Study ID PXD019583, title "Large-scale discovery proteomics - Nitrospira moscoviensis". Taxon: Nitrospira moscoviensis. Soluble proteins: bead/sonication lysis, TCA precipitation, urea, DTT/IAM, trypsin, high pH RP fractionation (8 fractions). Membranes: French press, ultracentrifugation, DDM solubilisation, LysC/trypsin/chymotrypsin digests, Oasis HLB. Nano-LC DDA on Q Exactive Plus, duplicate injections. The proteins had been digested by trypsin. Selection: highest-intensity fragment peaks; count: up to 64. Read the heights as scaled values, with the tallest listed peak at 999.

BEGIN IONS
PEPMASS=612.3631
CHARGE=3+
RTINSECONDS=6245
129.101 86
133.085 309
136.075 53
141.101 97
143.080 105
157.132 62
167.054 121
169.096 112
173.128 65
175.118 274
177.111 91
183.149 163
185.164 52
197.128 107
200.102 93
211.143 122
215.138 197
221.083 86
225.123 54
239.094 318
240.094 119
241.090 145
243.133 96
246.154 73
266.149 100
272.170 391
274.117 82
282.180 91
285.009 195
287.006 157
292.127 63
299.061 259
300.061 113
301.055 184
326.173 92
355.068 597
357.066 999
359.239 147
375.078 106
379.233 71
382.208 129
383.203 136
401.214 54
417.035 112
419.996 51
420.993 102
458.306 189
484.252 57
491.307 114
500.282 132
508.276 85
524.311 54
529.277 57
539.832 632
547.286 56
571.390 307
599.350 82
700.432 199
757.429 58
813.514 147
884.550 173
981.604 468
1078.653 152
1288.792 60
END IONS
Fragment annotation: 539.83 [y10(2+)], 981.60 [y9], 571.39 [y5], 175.12 [y1], 700.43 [y6], 458.31 [y4], 884.55 [y8], 1078.65 [y10], 359.24 [y3], 813.51 [y7], 491.31 [y9(2+)], 143.08 [b2], 266.15 [PPA internal], 200.10 [b3], 282.18 [PAL internal], 508.28 [PPALE internal], 274.12 [GFS-H2O internal], 246.15 [y2], 379.23 [LPPA internal], 292.13 [GFS internal], 1288.79 [y12], 757.43 [b8], 529.28 [b6-H2O], 547.29 [b6]
Sequences that fit:
1) AAGFSLPLPPALELVIAR | confident
Monoisotopic mass: 1834.0717 Da
Matched intensity: 37%
Cleavages seen: 13 of 17
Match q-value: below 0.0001
Species: Nitrospira moscoviensis
Measured neutral mass: 1834.067 Da